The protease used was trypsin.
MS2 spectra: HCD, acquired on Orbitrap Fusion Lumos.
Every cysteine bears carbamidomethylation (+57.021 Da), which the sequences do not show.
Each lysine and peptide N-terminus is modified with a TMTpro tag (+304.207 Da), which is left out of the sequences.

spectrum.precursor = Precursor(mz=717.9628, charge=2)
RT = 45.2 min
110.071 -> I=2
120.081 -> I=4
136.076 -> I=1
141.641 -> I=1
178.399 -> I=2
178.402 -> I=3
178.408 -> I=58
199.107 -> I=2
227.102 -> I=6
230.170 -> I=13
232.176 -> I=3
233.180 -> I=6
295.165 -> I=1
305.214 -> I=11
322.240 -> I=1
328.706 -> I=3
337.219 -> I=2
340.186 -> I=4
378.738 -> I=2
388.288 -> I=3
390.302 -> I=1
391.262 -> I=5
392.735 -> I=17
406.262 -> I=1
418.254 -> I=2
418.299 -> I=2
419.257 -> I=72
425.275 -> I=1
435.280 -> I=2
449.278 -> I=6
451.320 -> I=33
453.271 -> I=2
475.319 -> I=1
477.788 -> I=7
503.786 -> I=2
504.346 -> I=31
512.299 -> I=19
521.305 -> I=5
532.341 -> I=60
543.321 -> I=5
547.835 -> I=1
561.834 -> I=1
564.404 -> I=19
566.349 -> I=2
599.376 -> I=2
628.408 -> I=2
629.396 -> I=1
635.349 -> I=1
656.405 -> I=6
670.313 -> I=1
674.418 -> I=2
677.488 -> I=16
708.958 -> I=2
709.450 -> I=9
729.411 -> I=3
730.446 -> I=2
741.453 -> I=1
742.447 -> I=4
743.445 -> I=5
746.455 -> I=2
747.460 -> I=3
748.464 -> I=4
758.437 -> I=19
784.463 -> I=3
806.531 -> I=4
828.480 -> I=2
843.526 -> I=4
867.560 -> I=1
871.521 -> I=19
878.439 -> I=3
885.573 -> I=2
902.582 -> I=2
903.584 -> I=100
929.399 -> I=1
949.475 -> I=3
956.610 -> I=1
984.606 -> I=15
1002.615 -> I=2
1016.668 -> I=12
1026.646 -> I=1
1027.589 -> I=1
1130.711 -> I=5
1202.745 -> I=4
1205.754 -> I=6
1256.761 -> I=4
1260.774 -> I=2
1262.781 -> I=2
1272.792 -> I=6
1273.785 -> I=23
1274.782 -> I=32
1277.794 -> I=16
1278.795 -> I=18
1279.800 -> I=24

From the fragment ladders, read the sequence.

Precursor (2+) at m/z 717.9628: neutral mass 1433.911 Da.

y series | from C-terminus | start H2O + H+ (19.018):
y1 451.320: +432.302 = K(+304.21)
y2 564.404: +113.084 = L/I
y3 677.488: +113.084 = L/I
y4 806.531: +129.043 = E
y5 903.584: +97.053 = P
y6 1016.668: +113.084 = L/I
Mass difference, last y ion to MH+: 418.25 = N with the terminal +304.21

Take a proton (1.007) as the start and read the b series from the N-terminus:
b1 419.257: +418.250 = N with the terminal +304.21
b2 532.341: +113.084 = L/I
b3 629.396: +97.055 = P
b4 758.437: +129.041 = E
b5 871.521: +113.084 = L/I
b6 984.606: +113.085 = L/I
Mass difference, last b ion to MH+ minus H2O: 432.30 = K(+304.21)

Matched peptide: NIPEILK. Calculated mass: 1433.910 Da. These steps cannot tell L from I.

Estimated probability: 99%
Ions assigned: 199.107 -> internal PE-CO; 227.102 -> internal PE; 305.214 -> tag ion; 340.186 -> internal IPE; 391.262 -> a1; 419.257 -> b1; 451.320 -> y1; 453.271 -> internal IPEI; 504.346 -> a2; 532.341 -> b2; 564.404 -> y2; 629.396 -> b3; 677.488 -> y3; 708.958 -> parent-H2O^2; 709.450 -> parent-NH3^2; 730.446 -> a4; 758.437 -> b4; 806.531 -> y4; 843.526 -> a5; 871.521 -> b5; 885.573 -> y5-H2O; 903.584 -> y5; 956.610 -> a6; 984.606 -> b6; 1016.668 -> y6